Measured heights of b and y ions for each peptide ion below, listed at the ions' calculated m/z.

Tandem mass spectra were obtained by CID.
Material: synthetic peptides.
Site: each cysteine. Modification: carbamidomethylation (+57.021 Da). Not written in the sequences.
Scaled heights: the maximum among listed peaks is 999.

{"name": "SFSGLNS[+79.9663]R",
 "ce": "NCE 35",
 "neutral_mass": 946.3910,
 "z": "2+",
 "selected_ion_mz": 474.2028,
 "data": {"175.119": [60, "y1"], "235.108": [400, "b2"], "322.140": [260, "b3"], "342.117": [20, "y2"], "357.153": [180, "y6^2+"], "379.161": [50, "b4"], "430.687": [90, "y7^2+"], "456.160": [370, "y3"], "492.245": [40, "b5"], "569.244": [50, "y4"], "606.288": [20, "b6"], "626.266": [300, "y5"], "713.298": [999, "y6"]}}

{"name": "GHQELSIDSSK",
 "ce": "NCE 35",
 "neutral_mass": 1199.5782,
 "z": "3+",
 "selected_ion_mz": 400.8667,
 "data": {"275.148": [545, "y5^2+"], "283.140": [908, "b5^2+"], "318.664": [726, "y6^2+"], "321.177": [91, "y3"], "326.656": [772, "b6^2+"], "375.206": [91, "y7^2+"], "383.198": [772, "b7^2+"], "436.204": [999, "y4"], "440.712": [91, "b8^2+"], "452.189": [227, "b4"], "549.288": [636, "y5"], "565.273": [363, "b5"], "636.320": [954, "y6"], "652.305": [272, "b6"]}}

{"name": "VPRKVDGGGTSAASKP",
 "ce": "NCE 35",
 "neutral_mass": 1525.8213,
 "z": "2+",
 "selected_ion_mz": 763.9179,
 "data": {"481.325": [10, "b4"], "563.304": [30, "b12^2+"], "580.393": [30, "b5"], "598.823": [100, "b13^2+"], "642.339": [170, "b14^2+"], "665.857": [20, "y14^2+"], "695.420": [210, "b6"], "706.386": [999, "b15^2+"], "714.384": [20, "y15^2+"], "718.373": [20, "y8"], "752.441": [30, "b7"], "832.416": [100, "y10"], "866.484": [20, "b9"], "1054.564": [10, "b11"], "1125.601": [20, "b12"], "1196.638": [80, "b13"], "1283.670": [10, "b14"]}}

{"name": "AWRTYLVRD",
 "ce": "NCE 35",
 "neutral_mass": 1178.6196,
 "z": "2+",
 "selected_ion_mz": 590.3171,
 "data": {"258.124": [97, "b2"], "290.146": [48, "y2"], "333.184": [48, "y5^2+"], "339.672": [16, "b5^2+"], "389.214": [64, "y3"], "396.214": [48, "b6^2+"], "414.225": [145, "b3"], "445.748": [48, "b7^2+"], "461.759": [161, "y7^2+"], "502.298": [210, "y4"], "515.273": [516, "b4"], "523.798": [999, "b8^2+"], "554.799": [193, "y8^2+"], "665.362": [210, "y5"], "678.336": [129, "b5"], "766.409": [564, "y6"], "791.420": [354, "b6"], "890.488": [483, "b7"], "922.510": [48, "y7"]}}